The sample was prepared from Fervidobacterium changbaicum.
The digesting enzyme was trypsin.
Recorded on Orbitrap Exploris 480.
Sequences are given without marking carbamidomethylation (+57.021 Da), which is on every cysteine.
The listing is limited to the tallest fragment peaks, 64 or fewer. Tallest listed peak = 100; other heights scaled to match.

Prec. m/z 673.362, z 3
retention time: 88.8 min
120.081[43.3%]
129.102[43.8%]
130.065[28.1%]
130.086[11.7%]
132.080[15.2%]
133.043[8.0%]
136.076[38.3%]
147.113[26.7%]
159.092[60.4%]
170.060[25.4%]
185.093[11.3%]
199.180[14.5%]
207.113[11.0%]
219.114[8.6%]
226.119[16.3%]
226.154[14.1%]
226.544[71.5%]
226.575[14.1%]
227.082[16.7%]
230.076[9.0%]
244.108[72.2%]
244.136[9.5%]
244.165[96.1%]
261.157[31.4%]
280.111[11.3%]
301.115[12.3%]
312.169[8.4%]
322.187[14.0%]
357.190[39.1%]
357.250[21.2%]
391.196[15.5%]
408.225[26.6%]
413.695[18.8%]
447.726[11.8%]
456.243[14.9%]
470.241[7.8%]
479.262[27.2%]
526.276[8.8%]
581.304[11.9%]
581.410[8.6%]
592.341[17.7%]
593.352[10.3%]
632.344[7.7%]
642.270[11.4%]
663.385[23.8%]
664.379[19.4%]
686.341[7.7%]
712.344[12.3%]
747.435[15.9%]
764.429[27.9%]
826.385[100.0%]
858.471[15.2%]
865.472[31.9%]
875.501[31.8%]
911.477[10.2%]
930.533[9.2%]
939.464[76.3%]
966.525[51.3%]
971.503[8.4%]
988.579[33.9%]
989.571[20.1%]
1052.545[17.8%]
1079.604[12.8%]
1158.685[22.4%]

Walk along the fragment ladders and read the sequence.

Precursor m/z 673.362 at 3+ works out to 2017.064 Da neutral mass.

For the y series, read from the C-terminus and start from water plus a proton (19.018):
y1 147.113: +128.095 = K
y2 261.157: +114.044 = N
y3 408.225: +147.068 = F
y4 479.262: +71.037 = A
y5 592.341: +113.079 = L/I
y6 663.385: +71.044 = A
y7 764.429: +101.044 = T
y8 865.472: +101.043 = T
y9 966.525: +101.053 = T
y10 1079.604: +113.079 = L/I
End of the y ladder to MH+: 938.47 = residues left unassigned

Start at 1.007 (a proton) and follow the b series from the N-terminus:
b 322.187: +321.180 = residues left unassigned
b 526.276: +204.089 = a gap (could be F + G, in either order)
b 712.344: +186.068 = a gap (could be W, or A + D, or E + G, in either order)
b 826.385: +114.041 = N
b 939.464: +113.079 = L/I
b 1052.545: +113.081 = L/I

So far the sequence reads [321.180 Da][204.089 Da][186.068 Da]NLLTTTALAFNK, with masses in place of the unread parts. Read L as L or I.

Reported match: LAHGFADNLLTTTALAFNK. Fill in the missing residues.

LAH weighs 321.180, for the gap of 321.180.
GF weighs 204.090, for the gap of 204.089.
AD weighs 186.064, for the gap of 186.068.
The peptide's calculated mass is 2017.063 Da.

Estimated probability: 99%
Labelled peaks:
120.081 Imm-F
129.102 y1-H2O
130.086 y1-NH3
147.113 y1
261.157 y2
301.115 internal ADN
322.187 b3
391.196 y3-NH3
408.225 y3
413.695 b8^2
456.243 internal DNLL
470.241 b9^2
479.262 y4
526.276 b5
592.341 y5
663.385 y6
712.344 b7
764.429 y7
826.385 b8
865.472 y8
911.477 a9
939.464 b9
966.525 y9
1052.545 b10
1079.604 y10